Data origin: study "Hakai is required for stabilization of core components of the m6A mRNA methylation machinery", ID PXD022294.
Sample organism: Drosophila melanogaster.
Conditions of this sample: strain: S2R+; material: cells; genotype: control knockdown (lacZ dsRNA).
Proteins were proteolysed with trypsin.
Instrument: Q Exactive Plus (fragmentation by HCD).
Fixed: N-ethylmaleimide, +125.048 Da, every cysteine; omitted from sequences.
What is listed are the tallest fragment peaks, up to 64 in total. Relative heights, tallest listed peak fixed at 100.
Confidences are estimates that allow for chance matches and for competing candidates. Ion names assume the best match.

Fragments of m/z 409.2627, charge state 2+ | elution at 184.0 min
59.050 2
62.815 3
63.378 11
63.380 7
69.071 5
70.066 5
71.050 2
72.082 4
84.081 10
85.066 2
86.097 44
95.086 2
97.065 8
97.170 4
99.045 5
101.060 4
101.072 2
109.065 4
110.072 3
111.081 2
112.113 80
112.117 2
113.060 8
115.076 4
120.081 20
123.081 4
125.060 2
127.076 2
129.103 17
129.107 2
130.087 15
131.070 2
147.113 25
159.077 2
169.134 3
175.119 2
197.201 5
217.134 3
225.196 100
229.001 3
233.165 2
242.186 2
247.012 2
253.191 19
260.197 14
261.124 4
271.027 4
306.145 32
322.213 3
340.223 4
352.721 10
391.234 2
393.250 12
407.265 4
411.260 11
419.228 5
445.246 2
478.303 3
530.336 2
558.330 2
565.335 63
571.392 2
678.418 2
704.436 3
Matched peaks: 147.11 [y1 +K] | 260.20 [y2 +I] | 407.27 [y3 +F] | 478.30 [y4 +A] | 565.34 [y5 +S] | 678.42 [y6 +I] | 253.19 [b2 +(+26)-LI] | 340.22 [b3 +S] | 411.26 [b4 +A] | 558.33 [b5 +F] | 129.10 [y1-H2O] | 130.09 [y1-NH3] | 242.19 [y2-H2O] | 322.21 [b3-H2O] | 393.25 [b4-H2O] | 112.11 [a1] | 225.20 [a2] | 530.34 [a5] | 159.08 [int. SA] | 306.15 [int. SAF] | 419.23 [int. ISAF] | 84.08 [immonium K-NH3] | 86.10 [immonium L/I] | 120.08 [immonium F]
Possible identities:
1) (+26)-LISAFIK (high)
Mass error: -0.1 ppm
Explained intensity: 77%
Cleavages seen: 6 of 6
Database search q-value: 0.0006
Protein match: Exportin-2 (Cse1, Q9XZU1)
Protein's organism: Drosophila melanogaster
Observed mass: 816.511 Da
Order taken from the database: none